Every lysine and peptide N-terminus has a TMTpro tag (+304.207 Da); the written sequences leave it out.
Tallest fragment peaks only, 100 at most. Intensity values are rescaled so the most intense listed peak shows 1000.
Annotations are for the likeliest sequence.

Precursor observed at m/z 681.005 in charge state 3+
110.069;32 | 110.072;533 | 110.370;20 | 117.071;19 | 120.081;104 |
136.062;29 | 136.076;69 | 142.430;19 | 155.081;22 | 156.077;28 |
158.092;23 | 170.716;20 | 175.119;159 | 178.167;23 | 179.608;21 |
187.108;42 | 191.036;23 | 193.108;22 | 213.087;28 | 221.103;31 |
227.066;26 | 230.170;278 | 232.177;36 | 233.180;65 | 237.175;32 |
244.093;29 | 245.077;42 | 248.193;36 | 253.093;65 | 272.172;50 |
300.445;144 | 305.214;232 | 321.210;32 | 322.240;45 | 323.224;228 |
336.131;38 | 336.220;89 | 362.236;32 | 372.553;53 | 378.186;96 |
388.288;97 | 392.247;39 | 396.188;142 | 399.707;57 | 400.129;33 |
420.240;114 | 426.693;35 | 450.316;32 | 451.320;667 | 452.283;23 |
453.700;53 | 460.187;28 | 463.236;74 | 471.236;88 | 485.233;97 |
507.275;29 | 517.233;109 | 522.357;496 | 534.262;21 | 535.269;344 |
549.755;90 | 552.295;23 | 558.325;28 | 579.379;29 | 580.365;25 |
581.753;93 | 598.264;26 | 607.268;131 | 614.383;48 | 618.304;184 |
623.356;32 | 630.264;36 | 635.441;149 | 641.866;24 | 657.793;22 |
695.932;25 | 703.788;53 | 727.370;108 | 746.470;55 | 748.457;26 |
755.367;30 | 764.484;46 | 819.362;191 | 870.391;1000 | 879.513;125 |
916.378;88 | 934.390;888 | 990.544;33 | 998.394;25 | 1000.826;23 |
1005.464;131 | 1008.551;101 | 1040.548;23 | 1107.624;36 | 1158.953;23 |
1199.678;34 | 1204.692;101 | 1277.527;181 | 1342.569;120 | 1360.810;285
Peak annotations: 110.072 -> Imm-H | 227.066 -> int(ED-18) | 245.077 -> int(ED) | 253.093 -> int(HD) | 305.214 -> intact tag | 392.247 -> a1 | 400.129 -> int(DM[Oxidation]H) | 420.240 -> b1 | 451.320 -> y1 | 507.275 -> a2 | 517.233 -> b6^2 | 522.357 -> y2 | 535.269 -> b2 | 581.753 -> b7^2 | 618.304 -> b3-64 | 630.264 -> b8-18^2 | 635.441 -> y3 | 703.788 -> b9^2 | 746.470 -> y4-18 | 755.367 -> b4-64 | 764.484 -> y4 | 819.362 -> b4 | 870.391 -> b5-64 | 879.513 -> y5 | 916.378 -> b5-18 | 934.390 -> b5 | 990.544 -> y6-18 | 1008.551 -> y6 | 1107.624 -> y7 | 1277.527 -> b8 | 1342.569 -> b9-64
Best candidate: DDM[Oxidation]HDVEDELAK
Posterior probability: 99%
Mods: oxidation on M3
Theoretical neutral mass: 2039.9967 Da
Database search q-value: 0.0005
Observed mass: 2039.993 Da
Residues the ladder does not order: M3-H4

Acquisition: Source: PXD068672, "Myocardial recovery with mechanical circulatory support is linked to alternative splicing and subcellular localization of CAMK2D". organism=Homo sapiens. The sample: material: left ventricular myocardium. Proteins were subjected to digestion with trypsin. The instrument was Q Exactive HF-X. Fragments with a clear isotope pattern were recalculated as singly charged ions.